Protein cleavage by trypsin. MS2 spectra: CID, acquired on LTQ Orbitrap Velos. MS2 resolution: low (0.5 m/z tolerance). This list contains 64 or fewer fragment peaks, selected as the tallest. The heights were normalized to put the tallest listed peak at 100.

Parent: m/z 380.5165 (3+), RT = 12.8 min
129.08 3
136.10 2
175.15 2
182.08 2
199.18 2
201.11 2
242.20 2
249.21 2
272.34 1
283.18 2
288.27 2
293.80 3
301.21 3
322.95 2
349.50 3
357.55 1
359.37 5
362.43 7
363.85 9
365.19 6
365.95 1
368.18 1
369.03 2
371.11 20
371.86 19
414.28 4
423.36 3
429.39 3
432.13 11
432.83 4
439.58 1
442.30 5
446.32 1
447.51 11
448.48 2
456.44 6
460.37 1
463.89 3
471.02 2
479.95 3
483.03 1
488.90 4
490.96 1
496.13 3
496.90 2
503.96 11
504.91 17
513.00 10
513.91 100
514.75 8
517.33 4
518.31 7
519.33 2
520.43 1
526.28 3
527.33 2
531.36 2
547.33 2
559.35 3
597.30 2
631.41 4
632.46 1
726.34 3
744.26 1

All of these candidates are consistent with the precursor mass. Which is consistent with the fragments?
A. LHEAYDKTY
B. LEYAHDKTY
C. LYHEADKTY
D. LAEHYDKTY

The answer is C. The matched b and y ions number 7 for A, 7 for B, 13 for C and 7 for D.

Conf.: near certain
Marked peaks: y8++ (513.91), y8-H2O++ (504.91), y7++ (432.13), y6++ (363.85), b6++ (365.19), b3 (414.28), y6 (726.34), b7++ (429.39), b8++ (479.95), y4 (526.28), a2 (249.21), Imm-Y (136.10), y1 (182.08), y5 (597.30)